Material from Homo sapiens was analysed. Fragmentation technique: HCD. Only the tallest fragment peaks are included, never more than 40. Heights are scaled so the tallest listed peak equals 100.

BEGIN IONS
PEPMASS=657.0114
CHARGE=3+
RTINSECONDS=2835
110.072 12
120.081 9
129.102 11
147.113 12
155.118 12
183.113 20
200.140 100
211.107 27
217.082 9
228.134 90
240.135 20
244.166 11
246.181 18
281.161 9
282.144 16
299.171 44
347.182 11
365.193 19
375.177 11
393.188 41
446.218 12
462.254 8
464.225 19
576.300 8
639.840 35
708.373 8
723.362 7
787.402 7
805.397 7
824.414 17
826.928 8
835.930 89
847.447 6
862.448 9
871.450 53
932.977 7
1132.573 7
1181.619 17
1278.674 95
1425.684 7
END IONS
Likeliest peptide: NLAPGTHPPFITFNSEVK
Match probability: 99%
Modified residues: none; Chemical formula: C91H137N23O26; Theoretical neutral mass: 1968.0105 Da; Error: +0.9 ppm; Intensity explained: 82%; Bonds covered: 12 of 17; Protein match: Chloride intracellular channel protein 4 (CLIC4, Q9Y696); Protein positions: 68-85; Protein's organism: Homo sapiens; Precursor neutral mass: 1968.012 Da
Peak identities:
m/z 110.072: imm H
m/z 120.081: imm F
m/z 129.102: y1-H2O
m/z 147.113: y1
m/z 200.140: a2
m/z 211.107: b2-NH3
m/z 217.082: int. SE
m/z 228.134: b2
m/z 246.181: y2
m/z 281.161: b3-H2O
m/z 282.144: b3-NH3
m/z 299.171: b3
m/z 393.188: int. PGTH
m/z 462.254: y4
m/z 576.300: y5
m/z 639.840: y11^2
m/z 708.373: y12^2
m/z 723.362: y6
m/z 787.402: y14^2
m/z 824.414: y7
m/z 826.928: y15-H2O^2
m/z 835.930: y15^2
m/z 862.448: y16-H2O^2
m/z 871.450: y16^2
m/z 1181.619: y10
m/z 1278.674: y11